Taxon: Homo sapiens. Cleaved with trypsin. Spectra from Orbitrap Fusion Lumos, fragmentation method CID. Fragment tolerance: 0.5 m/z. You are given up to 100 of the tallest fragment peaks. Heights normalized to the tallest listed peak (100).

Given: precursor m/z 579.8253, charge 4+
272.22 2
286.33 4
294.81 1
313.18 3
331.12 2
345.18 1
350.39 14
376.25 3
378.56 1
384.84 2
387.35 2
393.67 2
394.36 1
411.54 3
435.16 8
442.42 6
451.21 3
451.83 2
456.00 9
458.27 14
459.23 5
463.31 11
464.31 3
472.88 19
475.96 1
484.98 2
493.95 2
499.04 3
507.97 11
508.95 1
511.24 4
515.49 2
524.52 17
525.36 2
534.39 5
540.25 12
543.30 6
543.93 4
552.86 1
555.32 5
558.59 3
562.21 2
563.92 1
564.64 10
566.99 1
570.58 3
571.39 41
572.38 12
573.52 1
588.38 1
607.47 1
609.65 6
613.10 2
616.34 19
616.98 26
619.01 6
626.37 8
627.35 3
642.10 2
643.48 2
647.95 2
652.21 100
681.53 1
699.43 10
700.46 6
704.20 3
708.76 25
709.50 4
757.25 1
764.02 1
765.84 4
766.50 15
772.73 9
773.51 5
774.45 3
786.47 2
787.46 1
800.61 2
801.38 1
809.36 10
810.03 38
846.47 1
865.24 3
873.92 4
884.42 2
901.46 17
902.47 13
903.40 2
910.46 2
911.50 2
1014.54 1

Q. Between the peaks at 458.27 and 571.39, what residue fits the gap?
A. gap=113.12; residue=leucine or isoleucine (L/I); residue mass=113.08

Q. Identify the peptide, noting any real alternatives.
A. [+229.1629]-DLIQSDIAALHHFYSK[+229.1629], 99%

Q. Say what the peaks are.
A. 652.21 y9(2+) | 571.39 b3 | 708.76 y10(2+) | 616.34 y8(2+) | 472.88 y10(3+) | 901.46 b6 | 524.52 y6(2+) | 458.27 b2 | 350.39 b4(2+) | 902.47 b6+i | 540.25 y12(3+) | 572.38 b3+i | 463.31 y2 | 507.97 b7(2+) | 564.64 b13(3+) | 809.36 y12(2+) | 699.43 b4 | 772.73 b12(2+) | 456.00 y5(2+) | 626.37 y3 | 700.46 b4+i | 459.23 b2+i | 765.84 y11(2+) | 376.25 y1 | 627.35 y3+i | 464.31 y2+i | 910.46 y5